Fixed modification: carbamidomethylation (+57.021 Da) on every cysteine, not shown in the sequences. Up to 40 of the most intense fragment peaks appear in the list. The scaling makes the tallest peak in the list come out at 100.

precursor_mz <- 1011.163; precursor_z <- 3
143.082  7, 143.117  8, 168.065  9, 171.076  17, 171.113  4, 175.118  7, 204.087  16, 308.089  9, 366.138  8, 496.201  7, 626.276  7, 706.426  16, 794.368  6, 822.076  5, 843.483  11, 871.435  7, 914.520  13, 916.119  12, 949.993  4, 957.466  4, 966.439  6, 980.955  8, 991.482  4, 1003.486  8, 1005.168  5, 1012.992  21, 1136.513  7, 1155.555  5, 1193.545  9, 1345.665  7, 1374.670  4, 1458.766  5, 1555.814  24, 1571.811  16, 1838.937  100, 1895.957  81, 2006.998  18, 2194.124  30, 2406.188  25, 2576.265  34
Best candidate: GLDGP[+15.9949]P[+15.9949]GPDGLQGPP[+15.9949]GP[+15.9949]P[+15.9949]GTSSVAHGFLITR (confidence 0.30)
Assigned peaks: 143.082 -> internal GP[+15.9949]-CO, 143.117 -> a2, 171.076 -> internal GP[+15.9949], 171.113 -> b2, 175.118 -> y1, 496.201 -> internal P[+15.9949]P[+15.9949]GPD, 626.276 -> b7, 706.426 -> y6, 843.483 -> y7, 871.435 -> y17 2+, 914.520 -> y8, 916.119 -> y28 3+, 1005.168 -> precursor-H2O 3+, 1136.513 -> b12, 1193.545 -> b13, 1458.766 -> y14, 1571.811 -> y15, 1838.937 -> y18, 1895.957 -> y19, 2006.998 -> y20-NH3, 2194.124 -> y22, 2406.188 -> y24, 2576.265 -> y26

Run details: The sample originates from Homo sapiens. Experimental condition: material: kidney glomeruli (laser-microdissected, FFPE biopsy); clinical group: primary focal segmental glomerulosclerosis. Digestion of the proteins employed trypsin. What were the spectra measured on? Q Exactive.